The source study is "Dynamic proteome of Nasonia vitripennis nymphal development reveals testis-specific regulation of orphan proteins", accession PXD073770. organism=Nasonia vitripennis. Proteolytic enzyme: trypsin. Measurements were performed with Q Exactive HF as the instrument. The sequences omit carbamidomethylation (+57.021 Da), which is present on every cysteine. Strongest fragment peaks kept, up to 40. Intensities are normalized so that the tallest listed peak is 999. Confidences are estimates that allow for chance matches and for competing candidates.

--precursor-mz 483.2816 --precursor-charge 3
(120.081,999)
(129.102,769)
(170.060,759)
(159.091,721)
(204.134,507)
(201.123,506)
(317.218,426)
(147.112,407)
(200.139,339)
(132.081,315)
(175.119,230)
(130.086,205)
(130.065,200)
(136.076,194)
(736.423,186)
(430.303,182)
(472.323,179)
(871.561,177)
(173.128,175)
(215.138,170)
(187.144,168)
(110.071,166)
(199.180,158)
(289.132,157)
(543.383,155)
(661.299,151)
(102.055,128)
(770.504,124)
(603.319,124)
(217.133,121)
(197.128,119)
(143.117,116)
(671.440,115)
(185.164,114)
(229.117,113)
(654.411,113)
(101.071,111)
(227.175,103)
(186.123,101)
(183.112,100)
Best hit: WFDKTVQLILGK (almost certain)
Mods: none | Calculated monoisotopic mass: 1446.8235 Da | Matched intensity: 62% | Cleavages seen: 8 of 11 | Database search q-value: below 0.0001 | Observed mass: 1446.823 Da | Residues the ladder does not order: W1-K4
Peak labels:
- immonium Q, 101.071
- immonium F, 120.081
- y1-H2O, 129.102
- y1-NH3, 130.086
- y1, 147.112
- immonium W, 159.091
- int(TV-CO), 173.128
- int(TV-H2O), 183.112
- y2-H2O, 186.123
- int(LI-CO), 199.180
- int(TV), 201.123
- y2, 204.134
- int(LI), 227.175
- y3, 317.218
- y4, 430.303
- y5, 543.383
- y6-NH3, 654.411
- b5-NH3, 661.299
- y6, 671.440
- y7, 770.504
- y8, 871.561